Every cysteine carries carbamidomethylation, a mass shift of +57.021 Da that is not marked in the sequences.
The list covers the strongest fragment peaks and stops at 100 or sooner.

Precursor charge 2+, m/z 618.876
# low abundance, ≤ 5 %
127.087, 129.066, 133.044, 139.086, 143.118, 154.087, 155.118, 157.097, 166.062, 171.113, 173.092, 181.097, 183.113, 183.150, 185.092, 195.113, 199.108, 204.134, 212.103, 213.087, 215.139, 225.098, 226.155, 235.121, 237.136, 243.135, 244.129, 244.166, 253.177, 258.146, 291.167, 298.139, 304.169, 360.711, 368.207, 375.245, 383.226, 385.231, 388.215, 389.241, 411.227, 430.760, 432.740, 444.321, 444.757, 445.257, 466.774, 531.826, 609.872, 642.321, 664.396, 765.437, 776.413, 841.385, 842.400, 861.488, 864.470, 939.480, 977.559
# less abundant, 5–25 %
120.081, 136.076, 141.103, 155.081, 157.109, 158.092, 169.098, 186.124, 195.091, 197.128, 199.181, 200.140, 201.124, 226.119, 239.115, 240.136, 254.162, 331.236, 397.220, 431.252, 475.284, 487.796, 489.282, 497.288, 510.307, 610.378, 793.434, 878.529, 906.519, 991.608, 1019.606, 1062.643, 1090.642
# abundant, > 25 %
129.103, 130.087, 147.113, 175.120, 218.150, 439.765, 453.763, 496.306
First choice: RPNKPAELIAK, probability 0.99
Chemical formula: C55H97N17O15; Calculated monoisotopic mass: 1235.7350 Da; Intensity explained: 55%; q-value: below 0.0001; Order not shown by the fragments: R1-P2, P5-A6
Ion assignments: 129.10 = y1-H2O, 147.11 = y1, 218.15 = y2, 453.76 = b8++, 496.31 = b4, 130.09 = y1-NH3, 793.43 = b7, 991.61 = a9, 906.52 = b8, 1019.61 = b9, 331.24 = y3, 878.53 = a8, 397.22 = b7++, 254.16 = b2, 200.14 = y2-H2O, 510.31 = b9++, 1062.64 = y10-H2O, 201.12 = y2-NH3, 1090.64 = b10, 445.26 = b8-NH3++, 664.40 = b6, 444.32 = y4, 368.21 = b3, 298.14 = internal PAE, 444.76 = b8-H2O++, 388.22 = b7-H2O++, 237.14 = b2-NH3, 411.23 = internal PAEL, 765.44 = a7, 776.41 = b7-NH3, 609.87 = precursor-H2O++, 531.83 = y10-H2O++

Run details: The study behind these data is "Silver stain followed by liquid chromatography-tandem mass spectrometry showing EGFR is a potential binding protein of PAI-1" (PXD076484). Taxon: Homo sapiens. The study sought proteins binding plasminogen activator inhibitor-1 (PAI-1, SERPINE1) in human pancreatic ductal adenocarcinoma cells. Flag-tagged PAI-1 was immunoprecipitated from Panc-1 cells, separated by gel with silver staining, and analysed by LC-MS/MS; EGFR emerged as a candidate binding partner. Sample details: strain: Panc-1; material: pancreatic ductal adenocarcinoma cells; treatment: pull-down with bait Flag-PAI-1; extract: anti-Flag immunoprecipitate. The digest was prepared with trypsin. Instrument = Q Exactive Plus; fragmentation = HCD.